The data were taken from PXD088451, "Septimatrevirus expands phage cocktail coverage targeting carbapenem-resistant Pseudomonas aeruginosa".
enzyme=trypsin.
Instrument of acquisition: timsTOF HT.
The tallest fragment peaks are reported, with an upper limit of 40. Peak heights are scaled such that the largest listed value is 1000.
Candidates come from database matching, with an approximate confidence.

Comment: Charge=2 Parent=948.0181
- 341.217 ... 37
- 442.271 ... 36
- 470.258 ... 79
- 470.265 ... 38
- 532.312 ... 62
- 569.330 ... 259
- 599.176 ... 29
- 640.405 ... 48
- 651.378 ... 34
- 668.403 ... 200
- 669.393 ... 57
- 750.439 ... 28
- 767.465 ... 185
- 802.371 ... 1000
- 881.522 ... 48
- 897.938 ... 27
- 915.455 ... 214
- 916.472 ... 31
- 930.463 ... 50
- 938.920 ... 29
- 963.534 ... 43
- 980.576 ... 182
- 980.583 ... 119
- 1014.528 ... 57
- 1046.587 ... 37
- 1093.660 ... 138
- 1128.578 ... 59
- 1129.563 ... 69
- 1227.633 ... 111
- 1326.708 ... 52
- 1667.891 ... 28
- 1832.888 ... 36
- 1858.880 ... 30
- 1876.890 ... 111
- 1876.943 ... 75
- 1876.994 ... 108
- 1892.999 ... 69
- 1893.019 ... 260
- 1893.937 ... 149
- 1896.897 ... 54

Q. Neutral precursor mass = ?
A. The neutral mass is 1894.022 Da, from (m/z − 1.00728) × 2.

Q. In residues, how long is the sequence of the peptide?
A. Its length is 17 residues.

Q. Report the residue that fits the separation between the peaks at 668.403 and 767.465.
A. Here the gap is 99.062, a match for valine (V) with its residue mass of 99.068.

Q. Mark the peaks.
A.
b3 341.217
b4 470.258
b5 569.330
a6 640.405
b6-NH3 651.378
b6 668.403
b7-NH3 750.439
b7 767.465
y7 802.371
b8 881.522
y8 915.455
b9-NH3 963.534
b9 980.576
y9 1014.528
b10 1093.660
y10 1128.578
y11 1227.633
y12 1326.708
y15 1667.891

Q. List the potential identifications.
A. NILEVVVNVIPNTEGER
Estimated confidence: firm

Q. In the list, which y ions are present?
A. y7, y8, y9, y10, y11, y12 and y15.

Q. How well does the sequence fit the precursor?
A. Since the calculated m/z is 948.0153, the error works out to +3.0 ppm.